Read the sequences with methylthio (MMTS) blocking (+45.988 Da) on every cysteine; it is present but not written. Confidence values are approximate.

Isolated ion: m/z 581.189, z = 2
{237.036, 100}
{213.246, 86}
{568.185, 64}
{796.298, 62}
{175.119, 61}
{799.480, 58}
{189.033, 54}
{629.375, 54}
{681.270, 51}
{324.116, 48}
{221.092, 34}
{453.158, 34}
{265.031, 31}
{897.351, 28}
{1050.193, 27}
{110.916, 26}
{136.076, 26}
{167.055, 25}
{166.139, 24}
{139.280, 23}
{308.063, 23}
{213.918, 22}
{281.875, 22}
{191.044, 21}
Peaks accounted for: 568.185 [y4], 796.298 [y6], 175.119 [y1], 681.270 [y5], 324.116 [y2], 453.158 [y3]
Possible identities: {"TCDDIDECR": 0.99}
Modified residues: only the fixed ones
Elemental formula: C41H68N12O19S4
Share of listed intensity explained: 32%
Cleavages seen: 6 of 8
Protein: Latent-transforming growth factor beta-binding protein 4 (Ltbp4, Q8K4G1)
Position in protein: 1044-1052
Organism: Mus musculus
Order not fixed by the main ion series: T1-D3

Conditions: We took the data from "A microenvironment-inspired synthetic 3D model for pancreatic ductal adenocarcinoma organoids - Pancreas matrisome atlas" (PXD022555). Taxonomy: Mus musculus. Digestion of the proteins employed trypsin. Tandem mass spectra were obtained on Q Exactive HF-X.